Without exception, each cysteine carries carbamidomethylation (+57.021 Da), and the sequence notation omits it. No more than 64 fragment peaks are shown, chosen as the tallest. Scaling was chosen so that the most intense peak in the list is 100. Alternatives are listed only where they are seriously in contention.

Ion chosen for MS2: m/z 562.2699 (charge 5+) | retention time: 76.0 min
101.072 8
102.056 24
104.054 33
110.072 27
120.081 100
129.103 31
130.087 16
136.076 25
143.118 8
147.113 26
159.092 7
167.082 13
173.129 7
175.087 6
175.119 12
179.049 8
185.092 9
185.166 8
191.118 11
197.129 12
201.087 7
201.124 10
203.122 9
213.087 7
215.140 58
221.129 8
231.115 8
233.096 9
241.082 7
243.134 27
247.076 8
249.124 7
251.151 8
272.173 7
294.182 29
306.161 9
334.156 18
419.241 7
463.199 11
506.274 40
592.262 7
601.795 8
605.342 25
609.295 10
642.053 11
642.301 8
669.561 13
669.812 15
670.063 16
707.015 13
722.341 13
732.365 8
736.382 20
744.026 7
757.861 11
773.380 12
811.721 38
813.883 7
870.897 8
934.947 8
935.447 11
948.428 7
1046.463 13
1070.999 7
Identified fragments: Q immonium 101.072; E immonium 102.056; M immonium 104.054; H immonium 110.072; F immonium 120.081; y1-H2O+ 129.103; y1-NH3+ 130.087; y1+ 147.113; a2+ 215.140; b2+ 243.134; int. MD 247.076; int. HI 251.151; y2+ 294.182; y9++ 601.795; y16+++ 707.015; y18+++ 773.380; y19+++ 811.721; y13++ 870.897; y14++ 934.947; y14++ 13C 935.447
Candidate: LEMDAQHIKDEFFHEREDLEFK as its M+1 isotope (fairly confident)
Modifications: none
Formula: C125H184N32O40S
Intensity explained: 50%
Bonds covered: 9 of 21
Source protein: GRIP and coiled-coil domain-containing protein 2 (GCC2, Q8IWJ2)
Position in protein: 365-386
Observed mass: 2806.313 Da (M+1 peak)
Stretches of unproven order: L1-E2, A5-Q6, H7-I8, D10-F13, H14-E20

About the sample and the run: In terms of species, the sample is from Homo sapiens. Sample details: material: bladder tissue; method: LC-MS/MS, Q Exactive HF. Peptides were generated by digestion with trypsin. Tandem mass spectra were obtained by HCD.